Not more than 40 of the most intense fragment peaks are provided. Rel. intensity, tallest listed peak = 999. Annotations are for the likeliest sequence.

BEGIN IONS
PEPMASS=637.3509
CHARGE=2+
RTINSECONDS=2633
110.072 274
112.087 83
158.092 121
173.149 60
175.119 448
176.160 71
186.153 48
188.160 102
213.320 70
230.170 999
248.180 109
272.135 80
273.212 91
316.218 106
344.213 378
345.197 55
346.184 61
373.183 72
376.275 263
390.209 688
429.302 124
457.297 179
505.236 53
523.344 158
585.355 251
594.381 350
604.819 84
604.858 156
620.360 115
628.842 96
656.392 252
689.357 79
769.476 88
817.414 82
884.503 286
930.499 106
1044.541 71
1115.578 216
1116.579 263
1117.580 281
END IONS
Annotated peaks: 112.087 -> R-NH3 immonium, 158.092 -> y1-NH3, 175.119 -> y1, 230.170 -> whole tag, 272.135 -> y2-NH3, 316.218 -> a1, 344.213 -> b1, 373.183 -> y3-NH3, 390.209 -> y3, 429.302 -> a2, 457.297 -> b2, 505.236 -> y4, 585.355 -> b3, 628.842 -> precursor-NH3++, 656.392 -> b4, 689.357 -> y6, 769.476 -> b5, 817.414 -> y7, 884.503 -> b6, 930.499 -> y8
Assignment: [+229.1629]-NIQALDTNR, firm
Formula: C50[13C]4H93N16[15N]O18 | Calculated monoisotopic mass: 1272.6989 Da | Mass error: -9.1 ppm | Source protein: Spectrin alpha, erythrocytic 1 (SPTA1, F6ZK25) | Location: 345-353 | Species: Equus caballus | Neutral mass: 1272.687 Da | Stretches of unproven order: T7-N8

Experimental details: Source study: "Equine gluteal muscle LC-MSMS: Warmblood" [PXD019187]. The sample originates from Equus caballus. Experimental condition: strain: Warmblood; material: gluteus medius muscle; mixed groups: myofibrillar myopathy and control horses in one TMT10 set; extract: RIPA buffer protein extract, tryptic peptides. The sample was digested using trypsin. The experiment used Q Exactive HF as its mass spectrometer.